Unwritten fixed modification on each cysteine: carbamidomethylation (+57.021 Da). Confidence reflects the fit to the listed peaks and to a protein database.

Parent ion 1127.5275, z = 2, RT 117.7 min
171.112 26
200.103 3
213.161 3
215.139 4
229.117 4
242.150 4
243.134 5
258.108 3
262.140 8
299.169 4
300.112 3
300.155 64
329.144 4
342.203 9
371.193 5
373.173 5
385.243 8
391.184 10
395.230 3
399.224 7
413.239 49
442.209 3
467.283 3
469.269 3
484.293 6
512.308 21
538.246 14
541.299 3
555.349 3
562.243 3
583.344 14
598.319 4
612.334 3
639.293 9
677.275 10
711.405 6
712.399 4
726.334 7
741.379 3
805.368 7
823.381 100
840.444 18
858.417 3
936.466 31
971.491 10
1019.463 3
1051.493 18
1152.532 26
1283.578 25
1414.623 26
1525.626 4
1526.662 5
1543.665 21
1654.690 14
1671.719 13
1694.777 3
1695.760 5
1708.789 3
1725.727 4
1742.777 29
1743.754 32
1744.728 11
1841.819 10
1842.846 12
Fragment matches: 262.140 is y2 +DK; 391.184 is y3 +E; 538.246 is y4 +F; 639.293 is y5 +T; 726.334 is y6 +S; 823.381 is y7 +P; 936.466 is y8 +L; 1051.493 is y9 +D; 1152.532 is y10 +T; 1283.578 is y11 +M; 1414.623 is y12 +M; 1543.665 is y13 +E; 1671.719 is y14 +Q; 1742.777 is y15 +A; 1841.819 is y16 +V; 171.112 is b2 +AV; 300.155 is b3 +E; 413.239 is b4 +I; 512.308 is b5 +V; 583.344 is b6 +A; 711.405 is b7 +Q; 840.444 is b8 +E; 971.491 is b9 +M; 373.173 is y3-H2O; 805.368 is y7-H2O; 1654.690 is y14-NH3; 1725.727 is y15-NH3; 395.230 is b4-H2O; 385.243 is a4; 555.349 is a6; 200.103 is internal AQ; 213.161 is internal IV; 215.139 is internal EI-CO; 229.117 is internal VE; 243.134 is internal EI; 258.108 is internal QE; 299.169 is internal VAQ; 329.144 is internal AQE; 342.203 is internal VEI; 399.224 is internal LPST; 677.275 is internal PSTFED
Sequences that fit:
1) AVEIVAQEMMTDLPSTFEDK - 0.99
PTMs: none | Chemical formula: C97H156N22O35S2 | Precursor error: -6.2 ppm | Matched intensity: 84% | Bond coverage: 17 of 19 | Source protein: Sterol carrier protein 2 (Scp2, G3GW11) | Position in protein: 251-270 | Taxon: Cricetulus griseus | Order not shown by the fragments: A1-V2, D19-K20

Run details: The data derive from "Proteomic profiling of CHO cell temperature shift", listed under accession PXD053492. Sample origin: Cricetulus griseus. The study asks how lowering culture temperature changes the proteome of a monoclonal antibody-producing CHO-K1 cell line. Shake-flask cultures were grown at 37 °C, and after 48 h some flasks were shifted to 31 °C while the others stayed at 37 °C. Cells were sampled for label-free LC-MS/MS proteomics. Sample conditions: strain: CHO-K1 (monoclonal antibody producing); material: cells; medium: SFM-II; treatment: 37 °C (no shift). The digestion used trypsin. Precursors were fragmented using HCD; instrument: Orbitrap Eclipse.